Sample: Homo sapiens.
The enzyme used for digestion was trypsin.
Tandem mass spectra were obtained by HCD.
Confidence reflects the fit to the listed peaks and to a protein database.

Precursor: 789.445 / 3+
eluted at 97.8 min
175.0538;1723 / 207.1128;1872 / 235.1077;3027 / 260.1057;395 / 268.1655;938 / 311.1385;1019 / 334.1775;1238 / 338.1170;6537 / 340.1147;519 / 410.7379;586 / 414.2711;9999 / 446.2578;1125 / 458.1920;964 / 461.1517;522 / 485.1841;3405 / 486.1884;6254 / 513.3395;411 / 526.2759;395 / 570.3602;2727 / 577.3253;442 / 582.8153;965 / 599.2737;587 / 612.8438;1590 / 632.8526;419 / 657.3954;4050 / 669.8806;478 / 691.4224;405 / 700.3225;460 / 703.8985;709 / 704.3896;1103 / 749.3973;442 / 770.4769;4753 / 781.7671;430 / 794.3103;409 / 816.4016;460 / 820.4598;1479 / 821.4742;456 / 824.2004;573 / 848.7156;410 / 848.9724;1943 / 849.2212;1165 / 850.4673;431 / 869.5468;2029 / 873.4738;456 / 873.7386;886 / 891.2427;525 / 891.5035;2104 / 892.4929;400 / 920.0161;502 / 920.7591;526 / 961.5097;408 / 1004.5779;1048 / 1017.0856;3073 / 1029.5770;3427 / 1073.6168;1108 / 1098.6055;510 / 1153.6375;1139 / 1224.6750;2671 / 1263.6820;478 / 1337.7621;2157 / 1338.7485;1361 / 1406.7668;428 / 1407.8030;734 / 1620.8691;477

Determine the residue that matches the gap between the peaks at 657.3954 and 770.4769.
The distance between the peaks is 113.0815, which fits the residue mass of leucine or isoleucine (L/I), 113.0841.

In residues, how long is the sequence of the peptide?
22 residues in total.

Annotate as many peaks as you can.
414.2711: y(4), 513.3395: y(5), 570.3602: y(6), 657.3954: y(7), 770.4769: y(8), 869.5468: y(9), 1029.5770: y(10), 1017.0856: y(19)(2+), 235.1077: b(2), 334.1775: b(3), 1153.6375: b(10), 577.3253: b(10)(2+), 1224.6750: b(11), 612.8438: b(11)(2+), 1337.7621: b(12), 749.3973: b(13)(2+), 207.1128: a(2), 260.1057: internal-C[Carbamidomethyl]V, 268.1655: internal-PGL, 691.4224: internal-PPRVLQ

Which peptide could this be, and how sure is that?
AYVPPRVLQEALC[Carbamidomethyl]VISGVPGLK
Certainty: firm

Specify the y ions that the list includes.
y4, y5, y6, y7, y8, y9, y10 and y19.

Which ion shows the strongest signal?
m/z 414.2711: y(4), the last 4 residues (PGLK), charge 1+.

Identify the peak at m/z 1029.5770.
The ion observed at m/z 1029.5770 is y(10). It represents the last 10 residues (CVISGVPGLK), charge 1+.

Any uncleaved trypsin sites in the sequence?
Yes; the enzyme missed 1, after R6.